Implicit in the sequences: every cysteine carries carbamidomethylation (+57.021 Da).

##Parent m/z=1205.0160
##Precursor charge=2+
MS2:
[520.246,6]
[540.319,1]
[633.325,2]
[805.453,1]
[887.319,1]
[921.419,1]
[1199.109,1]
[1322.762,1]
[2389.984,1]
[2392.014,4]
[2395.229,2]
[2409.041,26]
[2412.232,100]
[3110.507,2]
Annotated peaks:
ion	m/z
y5+	520.25
y6+ +I	633.33
y8+ +CQ	921.42
b7+	887.32
precursor+	2409.04
Putative peptide: EGYCFTEVLQNM[Oxidation]CQIGSSNR [uncertain]
Observed mass: 2408.017 Da

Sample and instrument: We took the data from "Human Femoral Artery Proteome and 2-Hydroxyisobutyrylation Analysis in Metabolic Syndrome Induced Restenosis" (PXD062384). Taxon: Homo sapiens. Tissue ground in liquid nitrogen, lysed in Triton X-100 buffer with protease inhibitors, acetone precipitated, trypsin digested, reduced and alkylated, desalted on Strata X SPE; Khib peptide enrichment for the modification analysis; timsTOF Pro LC-MS/MS. The sample was digested using trypsin. Run on timsTOF Pro. Charge deconvolution was applied to those fragments whose charge was readable.